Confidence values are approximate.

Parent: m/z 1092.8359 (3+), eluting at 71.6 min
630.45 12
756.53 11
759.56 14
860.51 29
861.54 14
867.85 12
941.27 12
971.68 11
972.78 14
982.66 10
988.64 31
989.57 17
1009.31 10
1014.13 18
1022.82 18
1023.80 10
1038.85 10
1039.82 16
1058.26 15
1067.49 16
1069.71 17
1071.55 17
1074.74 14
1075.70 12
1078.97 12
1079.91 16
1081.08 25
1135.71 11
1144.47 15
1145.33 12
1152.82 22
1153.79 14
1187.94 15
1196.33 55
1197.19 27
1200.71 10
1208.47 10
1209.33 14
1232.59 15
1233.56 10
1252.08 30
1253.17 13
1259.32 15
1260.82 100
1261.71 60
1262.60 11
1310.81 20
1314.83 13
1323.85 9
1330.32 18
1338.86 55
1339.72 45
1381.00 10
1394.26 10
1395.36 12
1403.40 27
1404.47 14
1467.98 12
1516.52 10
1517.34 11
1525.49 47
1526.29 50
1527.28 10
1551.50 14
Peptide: IIDEEGVESIN[+0.9840]DMFHENAMLQTENNNLR
Estimated confidence: weak
Could also be: IIDEEGVESINDMFHENAMLQTENNNLR selected as M+1 (very weak); IIDEEGVESINDMFHEN[+0.9840]AMLQTENNNLR (very weak); IIDEEGVESINDMFHENAMLQ[+0.9840]TENNNLR (very weak)
Observed mass: 3275.486 Da
Fragment ions under the best match: [(1260.82, "y21++"), (1338.86, "y23++"), (1196.33, "y20++"), (1525.49, "y26++"), (988.64, "y8+"), (1252.08, "y21-H2O++"), (860.51, "y7+"), (1310.81, "y22++"), (1014.13, "b18-H2O++"), (1022.82, "b18++"), (989.57, "y8+ M+1"), (1067.49, "b10-H2O+"), (1232.59, "y10+"), (759.56, "y6+"), (861.54, "y7+ M+1"), (1209.33, "b21++"), (630.45, "y5+"), (756.53, "b7+"), (1381.00, "b24++"), (1038.85, "y17++"), (1233.56, "y10+ M+1")]

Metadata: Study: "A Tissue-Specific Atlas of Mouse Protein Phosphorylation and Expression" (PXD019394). Biological source: Mus musculus. Sample conditions: run type: fraction series; material: brain; extract: whole proteome, in-gel tryptic digest; fraction: 3. Proteins were proteolysed with trypsin. Mass spectrometer: LTQ Orbitrap. Fragmentation method: CID. Fragment m/z values are accurate only to about 0.5.